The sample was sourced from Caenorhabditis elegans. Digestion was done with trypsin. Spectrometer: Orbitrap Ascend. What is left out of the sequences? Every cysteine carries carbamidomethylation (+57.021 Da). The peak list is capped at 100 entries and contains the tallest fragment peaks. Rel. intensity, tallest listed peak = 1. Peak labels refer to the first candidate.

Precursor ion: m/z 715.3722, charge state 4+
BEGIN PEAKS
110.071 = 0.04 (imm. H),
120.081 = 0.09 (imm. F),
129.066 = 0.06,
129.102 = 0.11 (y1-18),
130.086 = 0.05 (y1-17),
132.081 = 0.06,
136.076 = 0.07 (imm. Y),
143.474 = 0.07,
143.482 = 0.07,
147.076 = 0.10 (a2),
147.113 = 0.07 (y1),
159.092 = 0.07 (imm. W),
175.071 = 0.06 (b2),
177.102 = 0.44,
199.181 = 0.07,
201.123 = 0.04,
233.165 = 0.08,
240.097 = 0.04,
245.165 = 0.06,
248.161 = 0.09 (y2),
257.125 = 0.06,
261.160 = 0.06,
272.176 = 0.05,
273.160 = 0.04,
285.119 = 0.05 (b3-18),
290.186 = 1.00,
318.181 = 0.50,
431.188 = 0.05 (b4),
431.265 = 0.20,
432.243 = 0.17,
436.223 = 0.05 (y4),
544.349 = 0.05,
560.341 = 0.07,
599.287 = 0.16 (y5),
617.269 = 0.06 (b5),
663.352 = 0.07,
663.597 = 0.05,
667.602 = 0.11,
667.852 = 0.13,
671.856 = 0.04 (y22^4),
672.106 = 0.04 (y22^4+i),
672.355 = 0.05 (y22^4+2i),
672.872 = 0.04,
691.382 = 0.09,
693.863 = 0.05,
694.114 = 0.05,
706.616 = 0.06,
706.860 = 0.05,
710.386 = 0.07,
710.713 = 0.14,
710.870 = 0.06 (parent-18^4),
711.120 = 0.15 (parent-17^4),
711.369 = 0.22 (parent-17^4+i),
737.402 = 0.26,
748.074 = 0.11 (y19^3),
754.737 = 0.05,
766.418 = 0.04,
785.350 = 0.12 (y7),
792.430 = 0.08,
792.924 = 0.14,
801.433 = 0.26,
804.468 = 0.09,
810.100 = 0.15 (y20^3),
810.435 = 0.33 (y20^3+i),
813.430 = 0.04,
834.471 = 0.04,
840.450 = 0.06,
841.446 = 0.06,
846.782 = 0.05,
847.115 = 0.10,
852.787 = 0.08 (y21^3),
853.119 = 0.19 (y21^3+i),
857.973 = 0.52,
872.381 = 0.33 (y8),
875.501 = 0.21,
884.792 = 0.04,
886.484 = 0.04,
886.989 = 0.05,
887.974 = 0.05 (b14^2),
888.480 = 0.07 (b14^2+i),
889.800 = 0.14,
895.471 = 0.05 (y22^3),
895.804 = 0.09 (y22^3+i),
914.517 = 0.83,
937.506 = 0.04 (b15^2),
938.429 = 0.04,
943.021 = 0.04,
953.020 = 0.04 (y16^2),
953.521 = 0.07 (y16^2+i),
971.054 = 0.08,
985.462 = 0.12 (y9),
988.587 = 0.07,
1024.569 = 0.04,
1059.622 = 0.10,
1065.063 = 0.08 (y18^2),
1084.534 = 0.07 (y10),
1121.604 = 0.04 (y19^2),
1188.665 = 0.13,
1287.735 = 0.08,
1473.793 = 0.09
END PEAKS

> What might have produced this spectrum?
SSQQWISHYFRILKVLSADYGMTK
Reliability: 0.99